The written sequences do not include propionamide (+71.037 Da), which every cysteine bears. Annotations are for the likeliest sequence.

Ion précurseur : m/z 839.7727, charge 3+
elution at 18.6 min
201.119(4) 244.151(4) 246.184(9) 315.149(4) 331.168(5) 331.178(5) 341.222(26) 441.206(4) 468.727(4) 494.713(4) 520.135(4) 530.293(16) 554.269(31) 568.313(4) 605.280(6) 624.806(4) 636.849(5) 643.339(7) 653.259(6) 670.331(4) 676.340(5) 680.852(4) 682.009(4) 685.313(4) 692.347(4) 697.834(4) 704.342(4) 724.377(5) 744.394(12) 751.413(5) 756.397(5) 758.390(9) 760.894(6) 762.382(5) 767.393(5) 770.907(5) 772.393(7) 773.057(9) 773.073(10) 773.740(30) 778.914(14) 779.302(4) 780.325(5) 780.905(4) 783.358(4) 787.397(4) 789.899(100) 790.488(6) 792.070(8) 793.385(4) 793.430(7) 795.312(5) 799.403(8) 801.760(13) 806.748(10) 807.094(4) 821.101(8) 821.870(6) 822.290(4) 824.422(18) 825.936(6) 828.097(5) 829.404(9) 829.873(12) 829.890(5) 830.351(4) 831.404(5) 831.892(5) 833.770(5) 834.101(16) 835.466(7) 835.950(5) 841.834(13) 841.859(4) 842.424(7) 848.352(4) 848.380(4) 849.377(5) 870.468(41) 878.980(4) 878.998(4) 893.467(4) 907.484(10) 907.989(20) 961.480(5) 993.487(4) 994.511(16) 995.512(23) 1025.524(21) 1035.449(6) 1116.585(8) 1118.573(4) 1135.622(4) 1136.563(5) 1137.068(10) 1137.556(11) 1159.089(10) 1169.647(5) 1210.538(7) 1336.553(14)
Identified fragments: 246.184 -> y2; 870.468 -> y9; 1135.622 -> y11; 568.313 -> y11++; 636.849 -> y12++; 778.914 -> y15++; 835.466 -> y16++; 878.980 -> y17++; 907.484 -> y18++; 994.511 -> y19++; 1159.089 -> y21++; 806.748 -> y22+++; 530.293 -> b4; 704.342 -> b5; 848.380 -> b7; 961.480 -> b8; 824.422 -> b14++; 1136.563 -> b21++; 756.397 -> y8-NH3; 1118.573 -> y11-NH3; 676.340 -> a5; 833.770 -> parent-H2O+++; 834.101 -> parent-NH3+++; 849.377 -> b7 iso1; 907.989 -> y18++ iso1; 1137.068 -> b21++ iso1
Candidate sequences:
  VTSK[GG]CGSLGNIHHKPGGGQVEVK	toss-up
Measured neutral mass: 2516.296 Da

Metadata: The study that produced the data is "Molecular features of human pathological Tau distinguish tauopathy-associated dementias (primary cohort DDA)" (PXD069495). Sampled organism(s): Homo sapiens. The sample was digested using trypsin. The experiment used timsTOF Pro as its mass spectrometer.